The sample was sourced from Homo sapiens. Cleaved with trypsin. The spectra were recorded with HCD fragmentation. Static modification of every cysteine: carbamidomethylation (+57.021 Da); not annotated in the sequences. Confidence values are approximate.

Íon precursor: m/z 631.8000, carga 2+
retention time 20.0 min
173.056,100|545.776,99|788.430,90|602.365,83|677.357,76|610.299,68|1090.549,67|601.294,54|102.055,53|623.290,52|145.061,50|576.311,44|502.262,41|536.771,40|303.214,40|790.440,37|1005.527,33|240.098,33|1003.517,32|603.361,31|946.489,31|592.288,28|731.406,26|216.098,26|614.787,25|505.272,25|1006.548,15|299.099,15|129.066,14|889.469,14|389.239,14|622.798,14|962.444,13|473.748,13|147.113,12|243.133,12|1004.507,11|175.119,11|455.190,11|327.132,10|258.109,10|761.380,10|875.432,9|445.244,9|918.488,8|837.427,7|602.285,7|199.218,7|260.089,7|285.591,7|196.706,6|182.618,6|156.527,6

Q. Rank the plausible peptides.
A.
- (carb)-ESGGTGEGLERK - confident

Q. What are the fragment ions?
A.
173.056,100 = b1|545.776,99 = y11++|788.430,90 = y7|602.365,83 = y5|677.357,76 = none|610.299,68 = none|1090.549,67 = y11|601.294,54 = none|102.055,53 = immonium E|623.290,52 = parent-NH3++|145.061,50 = a1|576.311,44 = none|502.262,41 = y10++|536.771,40 = y11-H2O++|303.214,40 = y2|790.440,37 = none|1005.527,33 = none|240.098,33 = none|1003.517,32 = y10|603.361,31 = none|946.489,31 = y9|592.288,28 = none|731.406,26 = y6|216.098,26 = int GGT|614.787,25 = none|505.272,25 = none|1006.548,15 = none|299.099,15 = b3-H2O|129.066,14 = none|889.469,14 = y8|389.239,14 = none|622.798,14 = parent-H2O++|962.444,13 = none|473.748,13 = y9++|147.113,12 = y1|243.133,12 = int LE|1004.507,11 = none|175.119,11 = none|455.190,11 = none|327.132,10 = none|258.109,10 = none|761.380,10 = none|875.432,9 = none|445.244,9 = y8++|918.488,8 = none|837.427,7 = none|602.285,7 = none|199.218,7 = none|260.089,7 = b2|285.591,7 = none|196.706,6 = none|182.618,6 = none|156.527,6 = none

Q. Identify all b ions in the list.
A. b1 and b2.

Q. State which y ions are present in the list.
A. y1, y2, y5, y6, y7, y8, y9, y10 and y11.

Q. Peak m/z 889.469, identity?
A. For m/z 889.469, the assignment is y8: the last 8 residues (TGEGLERK), charge 1+.

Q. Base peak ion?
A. Peak m/z 173.056 -> b1: the first residue (E), charge 1+.